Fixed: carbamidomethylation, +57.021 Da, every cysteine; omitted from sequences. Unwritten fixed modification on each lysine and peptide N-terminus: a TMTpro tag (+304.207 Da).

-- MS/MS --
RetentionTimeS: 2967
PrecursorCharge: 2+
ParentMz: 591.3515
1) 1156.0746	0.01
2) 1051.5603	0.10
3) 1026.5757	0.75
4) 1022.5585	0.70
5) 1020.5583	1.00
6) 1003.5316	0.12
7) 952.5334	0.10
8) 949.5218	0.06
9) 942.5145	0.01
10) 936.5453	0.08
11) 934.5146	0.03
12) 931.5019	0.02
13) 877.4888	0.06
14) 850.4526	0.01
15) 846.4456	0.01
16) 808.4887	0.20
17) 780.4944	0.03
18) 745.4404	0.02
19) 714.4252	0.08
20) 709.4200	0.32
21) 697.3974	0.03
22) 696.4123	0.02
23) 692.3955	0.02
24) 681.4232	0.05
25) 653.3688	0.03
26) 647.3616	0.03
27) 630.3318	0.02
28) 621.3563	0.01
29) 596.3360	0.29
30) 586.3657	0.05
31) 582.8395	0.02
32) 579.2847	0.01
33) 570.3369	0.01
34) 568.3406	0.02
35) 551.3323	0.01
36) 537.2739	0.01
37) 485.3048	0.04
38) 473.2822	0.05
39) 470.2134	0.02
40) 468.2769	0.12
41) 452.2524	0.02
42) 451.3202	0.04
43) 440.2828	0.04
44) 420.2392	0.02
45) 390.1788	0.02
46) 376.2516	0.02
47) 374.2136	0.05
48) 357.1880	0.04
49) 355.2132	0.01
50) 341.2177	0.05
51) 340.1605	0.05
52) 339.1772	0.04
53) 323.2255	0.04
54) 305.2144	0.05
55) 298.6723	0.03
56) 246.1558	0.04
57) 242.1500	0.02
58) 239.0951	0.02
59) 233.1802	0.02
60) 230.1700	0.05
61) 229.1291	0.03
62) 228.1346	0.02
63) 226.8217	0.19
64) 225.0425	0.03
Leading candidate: YQLVQAR, probability 0.99
Modifications: only the fixed ones | Monoisotopic mass: 1180.6889 Da | Explained intensity: 30% | Bonds covered: 5 of 6 | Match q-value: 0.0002 | From protein: histidine kinase (Bd3779, Q6MGY7) | Measured neutral mass: 1180.688 Da
Interpreted peaks: 246.1558 -> y2 | 374.2136 -> y3 | 473.2822 -> y4 | 586.3657 -> y5 | 714.4252 -> y6 | 468.2769 -> b1 | 596.3360 -> b2 | 709.4200 -> b3 | 808.4887 -> b4 | 936.5453 -> b5 | 229.1291 -> y2-NH3 | 357.1880 -> y3-NH3 | 697.3974 -> y6-NH3 | 692.3955 -> b3-NH3 | 440.2828 -> a1 | 568.3406 -> a2 | 681.4232 -> a3 | 780.4944 -> a4 | 582.8395 -> precursor-NH3(2+) | 341.2177 -> internal QLV | 305.2144 -> tag ion

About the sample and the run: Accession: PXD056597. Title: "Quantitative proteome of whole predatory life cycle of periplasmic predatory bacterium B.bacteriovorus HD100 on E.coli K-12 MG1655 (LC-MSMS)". The analysed material came from Bdellovibrio bacteriovorus HD100. Sample conditions: strain: HD100 and K-12 MG1655; material: cell pellet; genotype: wild type; medium: Ca/HEPES buffer. Protein cleavage by trypsin. The data come from Orbitrap Fusion Lumos.